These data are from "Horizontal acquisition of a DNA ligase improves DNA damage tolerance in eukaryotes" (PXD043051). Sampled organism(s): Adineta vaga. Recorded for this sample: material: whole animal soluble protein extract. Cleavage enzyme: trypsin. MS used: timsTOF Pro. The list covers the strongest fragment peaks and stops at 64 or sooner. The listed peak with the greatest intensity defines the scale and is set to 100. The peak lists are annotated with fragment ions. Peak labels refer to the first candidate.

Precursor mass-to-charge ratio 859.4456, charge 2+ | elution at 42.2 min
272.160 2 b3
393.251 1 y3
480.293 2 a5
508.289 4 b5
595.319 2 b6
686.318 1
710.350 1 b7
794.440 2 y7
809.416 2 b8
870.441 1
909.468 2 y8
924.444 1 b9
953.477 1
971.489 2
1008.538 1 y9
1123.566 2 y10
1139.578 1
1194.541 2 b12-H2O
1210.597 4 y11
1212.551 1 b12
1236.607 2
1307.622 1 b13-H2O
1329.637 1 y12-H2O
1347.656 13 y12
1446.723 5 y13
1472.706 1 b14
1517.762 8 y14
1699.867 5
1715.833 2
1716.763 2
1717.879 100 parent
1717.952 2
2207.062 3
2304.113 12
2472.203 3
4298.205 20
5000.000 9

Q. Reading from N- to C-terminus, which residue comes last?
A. Lysine, i.e. K.

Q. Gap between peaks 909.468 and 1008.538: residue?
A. Peak-to-peak difference 99.070; matches valine (V), residue mass 99.068.

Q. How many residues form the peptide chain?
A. It has 16 residues.

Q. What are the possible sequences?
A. TVAVHSDVDSNSLFVK
How sure: almost certain

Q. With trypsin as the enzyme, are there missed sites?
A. Zero.

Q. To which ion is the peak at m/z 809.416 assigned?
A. The annotation at m/z 809.416 is b8, which stands for the first 8 residues (TVAVHSDV), charge 1+.

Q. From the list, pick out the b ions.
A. b3, b5, b6, b7, b8, b9, b12 and b14.

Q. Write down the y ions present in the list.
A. y3, y7, y8, y9, y10, y11, y12, y13 and y14.